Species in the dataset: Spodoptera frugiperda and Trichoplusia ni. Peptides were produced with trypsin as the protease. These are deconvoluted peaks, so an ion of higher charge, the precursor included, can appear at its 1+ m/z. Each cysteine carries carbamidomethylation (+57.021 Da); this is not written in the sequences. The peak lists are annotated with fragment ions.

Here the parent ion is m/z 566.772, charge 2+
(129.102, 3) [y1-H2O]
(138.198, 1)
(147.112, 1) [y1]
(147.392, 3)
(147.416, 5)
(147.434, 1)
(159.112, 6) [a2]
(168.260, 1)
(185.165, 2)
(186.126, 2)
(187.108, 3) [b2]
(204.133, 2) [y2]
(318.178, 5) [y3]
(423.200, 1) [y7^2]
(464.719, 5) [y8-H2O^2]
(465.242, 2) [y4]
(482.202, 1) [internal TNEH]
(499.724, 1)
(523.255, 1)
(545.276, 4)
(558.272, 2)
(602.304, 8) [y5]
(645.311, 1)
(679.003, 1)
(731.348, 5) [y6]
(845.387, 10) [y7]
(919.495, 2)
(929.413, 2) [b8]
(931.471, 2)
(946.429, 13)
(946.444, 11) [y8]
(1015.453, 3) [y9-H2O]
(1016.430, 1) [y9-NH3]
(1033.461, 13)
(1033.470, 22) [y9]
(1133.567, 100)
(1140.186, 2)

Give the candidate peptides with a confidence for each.
- VSTNEHFNGK (high)

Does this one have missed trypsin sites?
No site was missed.

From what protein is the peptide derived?
Atlastin-like (LOC113504945, A0A7E5WSI4, Trichoplusia ni), residues 261 to 270.